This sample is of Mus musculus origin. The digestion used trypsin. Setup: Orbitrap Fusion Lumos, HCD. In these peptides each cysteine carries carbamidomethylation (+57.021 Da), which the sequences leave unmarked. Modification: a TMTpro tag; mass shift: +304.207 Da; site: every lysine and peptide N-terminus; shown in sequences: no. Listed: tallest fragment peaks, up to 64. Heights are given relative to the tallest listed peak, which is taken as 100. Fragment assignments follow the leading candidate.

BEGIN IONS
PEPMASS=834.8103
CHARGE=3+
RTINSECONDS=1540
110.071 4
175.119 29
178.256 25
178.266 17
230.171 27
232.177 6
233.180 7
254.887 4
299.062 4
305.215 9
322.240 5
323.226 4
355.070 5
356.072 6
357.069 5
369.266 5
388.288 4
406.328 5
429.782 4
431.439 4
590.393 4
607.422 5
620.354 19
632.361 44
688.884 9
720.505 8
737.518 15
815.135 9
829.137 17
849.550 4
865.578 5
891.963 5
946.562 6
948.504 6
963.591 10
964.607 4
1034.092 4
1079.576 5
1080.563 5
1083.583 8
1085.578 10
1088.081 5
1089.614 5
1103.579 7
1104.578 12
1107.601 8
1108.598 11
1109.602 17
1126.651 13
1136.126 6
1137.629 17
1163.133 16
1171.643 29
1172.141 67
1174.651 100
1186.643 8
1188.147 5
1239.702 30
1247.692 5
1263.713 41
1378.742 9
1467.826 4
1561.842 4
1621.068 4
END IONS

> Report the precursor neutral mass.
2501.409 Da, calculated as (m/z − 1.00728) × 3.

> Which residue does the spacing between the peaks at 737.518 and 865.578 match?
The gap equals 128.060 and corresponds to glutamine (Q), which has a residue mass of 128.059.

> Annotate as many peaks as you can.
110.071 [imm H], 175.119 [y1], 305.215 [intact tag], 369.266 [b1++], 590.393 [y2-NH3], 607.422 [y2], 620.354 [b5++], 632.361 [y7++], 688.884 [b6++], 720.505 [y3], 737.518 [b1], 829.137 [p-NH3+++], 849.550 [y4], 865.578 [b2], 891.963 [b9++], 946.562 [y5-NH3], 948.504 [b10++], 963.591 [y5], 1126.651 [y6], 1239.702 [b5], 1263.713 [y7], 1378.742 [y8]

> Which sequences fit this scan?
KQCVDHYNEIKR
Confidence: 0.99